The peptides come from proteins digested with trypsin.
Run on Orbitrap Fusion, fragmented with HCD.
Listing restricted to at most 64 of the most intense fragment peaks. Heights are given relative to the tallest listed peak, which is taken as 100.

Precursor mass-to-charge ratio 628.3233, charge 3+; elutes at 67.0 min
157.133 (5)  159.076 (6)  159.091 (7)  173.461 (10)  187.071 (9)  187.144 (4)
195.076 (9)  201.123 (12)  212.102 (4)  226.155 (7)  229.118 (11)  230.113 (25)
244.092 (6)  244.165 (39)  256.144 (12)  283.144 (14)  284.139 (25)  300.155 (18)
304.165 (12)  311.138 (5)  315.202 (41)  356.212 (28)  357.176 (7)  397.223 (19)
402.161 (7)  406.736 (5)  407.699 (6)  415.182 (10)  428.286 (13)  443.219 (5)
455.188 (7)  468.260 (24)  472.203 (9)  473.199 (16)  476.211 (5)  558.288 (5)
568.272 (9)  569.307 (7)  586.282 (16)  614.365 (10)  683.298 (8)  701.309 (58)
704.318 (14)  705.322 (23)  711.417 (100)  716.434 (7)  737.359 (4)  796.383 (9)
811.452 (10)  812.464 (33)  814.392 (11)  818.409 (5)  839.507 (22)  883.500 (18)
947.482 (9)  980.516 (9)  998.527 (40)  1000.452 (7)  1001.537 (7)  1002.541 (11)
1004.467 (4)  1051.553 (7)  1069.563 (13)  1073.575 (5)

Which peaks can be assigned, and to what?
{"244.165": "y(2)", "315.202": "y(3)", "428.286": "y(4)", "614.365": "y(5)", "711.417": "y(6)", "356.212": "y(6)²⁺", "812.464": "y(7)", "406.736": "y(7)²⁺", "883.500": "y(8)", "998.527": "y(9)", "1069.563": "y(10)", "230.113": "b(2)", "402.161": "b(4)", "473.199": "b(5)", "586.282": "b(6)", "701.309": "b(7)", "814.392": "b(8)", "1000.452": "b(10)", "226.155": "y(2)-H2O", "980.516": "y(9)-H2O", "1051.553": "y(10)-H2O", "212.102": "b(2)-H2O", "455.188": "b(5)-H2O", "568.272": "b(6)-H2O", "683.298": "b(7)-H2O", "796.383": "b(8)-H2O", "558.288": "a(6)", "159.076": "internal DA-CO", "187.071": "internal DA", "201.123": "internal ID-CO", "229.118": "internal ID", "244.092": "internal GDA", "256.144": "internal PW-CO", "284.139": "internal PW", "300.155": "internal DAI", "357.176": "internal GDAI", "397.223": "internal PWI", "415.182": "internal DAID", "468.260": "internal PWIA", "159.091": "immonium W"}

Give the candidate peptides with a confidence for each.
1. TQGDAIDLADATPWIAPK | firm

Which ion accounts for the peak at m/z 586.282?
The m/z 586.282 peak is b(6), meaning the first 6 residues (TQGDAI), charge 1+.

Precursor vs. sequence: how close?
The theoretical value, m/z 628.3230, yields a relative error of +0.4 ppm.

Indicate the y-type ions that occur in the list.
y2, y3, y4, y5, y6, y7, y8, y9 and y10.

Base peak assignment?
m/z 711.417 is y(6): the last 6 residues (PWIAPK), charge 1+.